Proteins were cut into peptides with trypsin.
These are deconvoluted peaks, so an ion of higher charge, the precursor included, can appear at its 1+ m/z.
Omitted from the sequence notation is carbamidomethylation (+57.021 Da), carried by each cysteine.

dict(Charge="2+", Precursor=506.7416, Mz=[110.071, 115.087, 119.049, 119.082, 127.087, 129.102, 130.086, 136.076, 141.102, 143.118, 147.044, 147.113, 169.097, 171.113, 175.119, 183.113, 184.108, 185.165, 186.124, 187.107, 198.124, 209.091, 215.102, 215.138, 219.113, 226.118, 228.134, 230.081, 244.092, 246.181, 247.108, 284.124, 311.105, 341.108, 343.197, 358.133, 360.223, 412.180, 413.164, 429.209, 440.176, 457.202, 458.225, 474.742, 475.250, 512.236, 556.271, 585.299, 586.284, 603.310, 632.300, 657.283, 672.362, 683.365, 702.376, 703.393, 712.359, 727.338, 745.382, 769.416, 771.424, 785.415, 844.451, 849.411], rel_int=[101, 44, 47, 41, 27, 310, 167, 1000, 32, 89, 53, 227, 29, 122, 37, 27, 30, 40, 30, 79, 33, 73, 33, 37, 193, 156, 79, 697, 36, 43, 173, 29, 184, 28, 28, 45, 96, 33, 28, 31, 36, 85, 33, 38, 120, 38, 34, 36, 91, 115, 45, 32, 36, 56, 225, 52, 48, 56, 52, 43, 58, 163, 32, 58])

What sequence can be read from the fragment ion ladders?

The precursor is at m/z 506.7416, its charge is 2+, and its neutral mass is 1011.469 Da.

y series, C-terminal residue first, counted from water plus a proton (19.018):
y1 147.113: +128.095 = K
y2 246.181: +99.068 = V
y3 360.223: +114.042 = N
y4 475.250: +115.027 = D
y5 603.310: +128.060 = Q
y6 702.376: +99.066 = V
y7 849.411: +147.035 = M(+15.99)
Intact peptide (MH+) less the final y ion: 163.06 = Y

The matching peptide is YM[Oxidation]VQDNVK; 1011.470 Da is its calculated mass.

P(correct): 99%
Peak labels:
129.102  y1-H2O
130.086  y1-NH3
136.076  imm(Y)
147.113  y1
246.181  y2
247.108  b2-CH4SO
311.105  b2
343.197  y3-NH3
358.133  QDN internal
360.223  y3
457.202  VQDN internal
458.225  y4-NH3
474.742  prec-CH4SO++
475.250  y4
585.299  y5-H2O
586.284  y5-NH3
603.310  y5
702.376  y6
785.415  y7-CH4SO
849.411  y7